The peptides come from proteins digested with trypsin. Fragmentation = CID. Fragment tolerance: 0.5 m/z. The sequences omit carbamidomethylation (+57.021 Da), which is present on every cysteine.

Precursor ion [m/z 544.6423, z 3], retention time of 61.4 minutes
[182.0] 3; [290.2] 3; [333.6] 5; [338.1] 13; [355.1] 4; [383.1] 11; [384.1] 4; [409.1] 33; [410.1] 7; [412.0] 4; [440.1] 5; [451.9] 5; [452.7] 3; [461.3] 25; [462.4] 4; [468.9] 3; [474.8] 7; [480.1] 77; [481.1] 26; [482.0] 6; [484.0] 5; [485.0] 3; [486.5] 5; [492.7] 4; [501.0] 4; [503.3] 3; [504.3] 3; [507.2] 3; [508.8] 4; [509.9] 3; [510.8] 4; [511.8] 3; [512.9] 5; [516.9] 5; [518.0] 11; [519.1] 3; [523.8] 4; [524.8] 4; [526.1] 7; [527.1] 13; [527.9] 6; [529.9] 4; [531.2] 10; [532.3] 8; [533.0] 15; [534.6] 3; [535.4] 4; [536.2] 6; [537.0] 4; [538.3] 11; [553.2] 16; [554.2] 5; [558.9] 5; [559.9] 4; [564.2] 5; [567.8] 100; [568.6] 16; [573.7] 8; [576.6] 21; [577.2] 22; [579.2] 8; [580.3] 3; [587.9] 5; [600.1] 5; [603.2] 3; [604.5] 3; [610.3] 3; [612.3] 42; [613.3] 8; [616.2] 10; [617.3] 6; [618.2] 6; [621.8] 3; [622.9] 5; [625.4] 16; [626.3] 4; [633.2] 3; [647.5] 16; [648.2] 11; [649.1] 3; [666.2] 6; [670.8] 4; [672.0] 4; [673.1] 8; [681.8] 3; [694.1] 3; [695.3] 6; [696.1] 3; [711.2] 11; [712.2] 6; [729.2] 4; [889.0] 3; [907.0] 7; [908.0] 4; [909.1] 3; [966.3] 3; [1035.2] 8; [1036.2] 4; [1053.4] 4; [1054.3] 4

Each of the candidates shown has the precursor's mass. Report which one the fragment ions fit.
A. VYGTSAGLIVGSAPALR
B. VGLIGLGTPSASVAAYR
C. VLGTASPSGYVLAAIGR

It is B, VGLIGLGTPSASVAAYR.

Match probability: 0.99
What each peak is: 338.1 y2; 383.1 b4; 384.1 b4 M+1; 409.1 y3; 410.1 y3 M+1; 440.1 b5; 461.3 y9(2+); 480.1 y4; 481.1 y4 M+1; 527.1 b12(2+); 531.2 y11-H2O(2+); 553.2 b6; 554.2 b6 M+1; 567.8 b13-H2O(2+); 577.2 b13(2+); 579.2 y5; 580.3 y5 M+1; 610.3 b7; 612.3 b14(2+); 616.2 y13-H2O(2+); 625.4 y13(2+); 648.2 y6-H2O or b15(2+); 666.2 y6; 681.8 y14(2+); 1053.4 b12